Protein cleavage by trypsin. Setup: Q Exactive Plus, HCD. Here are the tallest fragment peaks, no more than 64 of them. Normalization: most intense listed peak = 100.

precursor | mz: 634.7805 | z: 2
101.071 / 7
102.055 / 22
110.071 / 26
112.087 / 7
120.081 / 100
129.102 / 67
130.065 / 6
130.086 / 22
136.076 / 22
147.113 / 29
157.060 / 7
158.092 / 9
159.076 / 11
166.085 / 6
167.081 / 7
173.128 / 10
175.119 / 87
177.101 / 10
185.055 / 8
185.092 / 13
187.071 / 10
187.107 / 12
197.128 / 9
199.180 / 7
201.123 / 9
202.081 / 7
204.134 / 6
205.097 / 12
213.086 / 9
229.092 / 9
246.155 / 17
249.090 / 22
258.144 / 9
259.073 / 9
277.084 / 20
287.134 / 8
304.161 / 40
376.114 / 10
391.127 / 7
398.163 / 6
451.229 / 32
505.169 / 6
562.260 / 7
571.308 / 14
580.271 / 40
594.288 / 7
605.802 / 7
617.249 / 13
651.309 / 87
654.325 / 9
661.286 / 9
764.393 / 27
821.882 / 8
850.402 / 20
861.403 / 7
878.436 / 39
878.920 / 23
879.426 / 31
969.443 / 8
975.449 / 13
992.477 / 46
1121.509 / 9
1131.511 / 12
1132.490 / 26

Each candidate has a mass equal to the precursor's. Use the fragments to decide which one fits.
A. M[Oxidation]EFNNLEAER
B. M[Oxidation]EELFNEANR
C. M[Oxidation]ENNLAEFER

Answer: C (M[Oxidation]ENNLAEFER).

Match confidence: 0.99
Peak annotations: 102.055 (Imm-E) | 112.087 (Imm-R-NH3) | 120.081 (Imm-F) | 158.092 (y1-NH3) | 175.119 (y1) | 213.086 (b2-CH4SO) | 229.092 (int NN) | 249.090 (a2) | 259.073 (b2-H2O) | 277.084 (b2) | 287.134 (y2-NH3) | 304.161 (y2) | 391.127 (b3) | 451.229 (y3) | 505.169 (b4) | 562.260 (y4-H2O) | 580.271 (y4) | 651.309 (y5) | 764.393 (y6) | 861.403 (y7-NH3) | 878.436 (y7) | 975.449 (y8-NH3) | 992.477 (y8) | 1121.509 (y9)